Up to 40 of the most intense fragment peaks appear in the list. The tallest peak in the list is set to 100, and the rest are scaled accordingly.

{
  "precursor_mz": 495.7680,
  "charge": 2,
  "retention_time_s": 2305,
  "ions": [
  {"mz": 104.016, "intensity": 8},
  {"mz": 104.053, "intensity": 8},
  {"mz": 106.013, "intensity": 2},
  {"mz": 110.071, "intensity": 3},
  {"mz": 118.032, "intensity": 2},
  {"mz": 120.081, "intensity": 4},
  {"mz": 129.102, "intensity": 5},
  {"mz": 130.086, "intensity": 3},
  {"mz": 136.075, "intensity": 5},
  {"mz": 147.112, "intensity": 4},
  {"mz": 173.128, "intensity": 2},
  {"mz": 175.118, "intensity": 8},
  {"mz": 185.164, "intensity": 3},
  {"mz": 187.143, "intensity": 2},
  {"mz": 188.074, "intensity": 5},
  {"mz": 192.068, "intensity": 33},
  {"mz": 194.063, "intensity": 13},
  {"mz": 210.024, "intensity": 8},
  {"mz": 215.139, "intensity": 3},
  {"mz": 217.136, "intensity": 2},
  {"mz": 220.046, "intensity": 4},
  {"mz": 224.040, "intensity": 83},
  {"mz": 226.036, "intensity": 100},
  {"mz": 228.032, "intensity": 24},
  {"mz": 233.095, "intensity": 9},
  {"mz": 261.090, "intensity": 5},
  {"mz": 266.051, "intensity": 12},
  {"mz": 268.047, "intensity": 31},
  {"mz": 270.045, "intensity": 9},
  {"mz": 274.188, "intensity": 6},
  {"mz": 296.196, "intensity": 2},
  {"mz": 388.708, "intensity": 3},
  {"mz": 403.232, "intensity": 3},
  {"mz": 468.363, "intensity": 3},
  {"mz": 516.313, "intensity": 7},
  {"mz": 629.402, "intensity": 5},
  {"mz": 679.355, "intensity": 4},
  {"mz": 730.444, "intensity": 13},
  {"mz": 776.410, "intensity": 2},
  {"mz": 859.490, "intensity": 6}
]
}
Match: METLLEVR (99%)
Modified residues: none
Matched intensity: 15%
Backbone bonds with an ion: 7 of 7
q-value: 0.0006
Precursor neutral mass: 989.521 Da
Residues the ladder does not order: none
Fragment assignments:
mz,ion
730.444,y6
233.095,a2
175.118,y1
104.053,imm. M
516.313,y4
859.490,y7
274.188,y2
261.090,b2
629.402,y5
403.232,y3

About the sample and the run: Peptides were generated by digestion with trypsin. The mass spectrometer used for acquisition was Q Exactive HF.